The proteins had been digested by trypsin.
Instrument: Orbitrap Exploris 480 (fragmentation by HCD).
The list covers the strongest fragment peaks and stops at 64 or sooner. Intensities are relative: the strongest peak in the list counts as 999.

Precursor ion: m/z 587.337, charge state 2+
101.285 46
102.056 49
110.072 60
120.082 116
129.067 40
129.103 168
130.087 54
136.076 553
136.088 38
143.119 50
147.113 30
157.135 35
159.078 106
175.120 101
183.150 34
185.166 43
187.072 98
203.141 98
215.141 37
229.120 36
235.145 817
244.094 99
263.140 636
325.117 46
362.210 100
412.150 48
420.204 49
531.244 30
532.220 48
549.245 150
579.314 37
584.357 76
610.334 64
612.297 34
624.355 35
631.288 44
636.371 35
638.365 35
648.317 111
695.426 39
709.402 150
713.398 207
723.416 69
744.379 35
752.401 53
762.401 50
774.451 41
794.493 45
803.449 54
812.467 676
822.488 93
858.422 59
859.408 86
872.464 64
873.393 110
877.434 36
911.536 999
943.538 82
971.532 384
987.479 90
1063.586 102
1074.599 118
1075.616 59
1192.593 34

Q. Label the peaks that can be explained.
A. imm. E (102.056) | imm. Y (136.076) | y2 (203.141) | int(VE) (229.120) | a2 (235.145) | b2 (263.140) | b3 (362.210) | y6 (584.357) | y7 (713.398) | b7 (803.449) | y8 (812.467) | y9 (911.536) | a9 (943.538) | b9 (971.532) | y10 (1074.599)

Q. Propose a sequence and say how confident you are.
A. VYVVERGPAIA (99%)

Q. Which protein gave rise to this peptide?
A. 4Fe-4S dicluster domain-containing protein (SAMN02745219_03545, A0A1M6MWH4, Desulfofundulus thermosubterraneus), residues 34 to 44.